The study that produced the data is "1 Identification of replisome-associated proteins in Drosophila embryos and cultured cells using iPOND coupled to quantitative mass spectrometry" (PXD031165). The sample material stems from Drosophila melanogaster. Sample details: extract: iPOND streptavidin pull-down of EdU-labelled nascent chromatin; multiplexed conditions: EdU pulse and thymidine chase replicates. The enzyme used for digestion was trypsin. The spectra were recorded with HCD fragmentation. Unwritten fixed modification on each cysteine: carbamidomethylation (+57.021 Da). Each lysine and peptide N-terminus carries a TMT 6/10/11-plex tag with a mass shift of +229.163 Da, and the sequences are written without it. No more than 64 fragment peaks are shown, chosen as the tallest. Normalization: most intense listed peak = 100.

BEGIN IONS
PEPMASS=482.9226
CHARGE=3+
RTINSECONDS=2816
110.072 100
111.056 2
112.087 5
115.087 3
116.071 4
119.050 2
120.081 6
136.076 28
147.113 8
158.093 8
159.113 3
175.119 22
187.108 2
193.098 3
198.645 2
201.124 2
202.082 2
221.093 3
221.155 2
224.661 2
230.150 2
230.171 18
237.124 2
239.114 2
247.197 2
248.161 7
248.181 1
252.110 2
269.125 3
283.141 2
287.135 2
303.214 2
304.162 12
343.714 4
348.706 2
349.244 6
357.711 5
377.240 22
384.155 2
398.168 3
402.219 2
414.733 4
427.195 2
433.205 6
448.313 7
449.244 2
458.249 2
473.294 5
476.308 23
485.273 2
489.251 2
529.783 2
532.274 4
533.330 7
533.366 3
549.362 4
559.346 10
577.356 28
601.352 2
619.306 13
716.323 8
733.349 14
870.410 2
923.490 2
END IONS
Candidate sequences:
* FVTHNSVEER [near certain]
PTMs: only the fixed ones
Calculated monoisotopic mass: 1445.7466 Da
Mass error: -0.4 ppm
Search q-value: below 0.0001
Neutral mass: 1445.746 Da
Stretches of unproven order: none
Annotated peaks: y1+ 175.119, y2+ 304.162, y3+ 433.205, y4+ 532.274, y5+ 619.306, y6+ 733.349, y7+ 870.410, b1+ 377.240, b2+ 476.308, b3+ 577.356, b4++ 357.711, b5++ 414.733, b6++ 458.249, y1-NH3+ 158.093, y2-NH3+ 287.135, y6-NH3+ 716.323, y7-NH3++ 427.195, b3-H2O+ 559.346, b4-H2O++ 348.706, b6-H2O++ 449.244, a1+ 349.244, a2+ 448.313, a3+ 549.362, internal SV-CO 159.113, internal SV 187.108, internal VT 201.124, internal NS 202.082, internal TH 239.114, internal HN 252.110, Imm-H 110.072, Imm-R-NH3 112.087, Imm-F 120.081, cleaved tag 230.171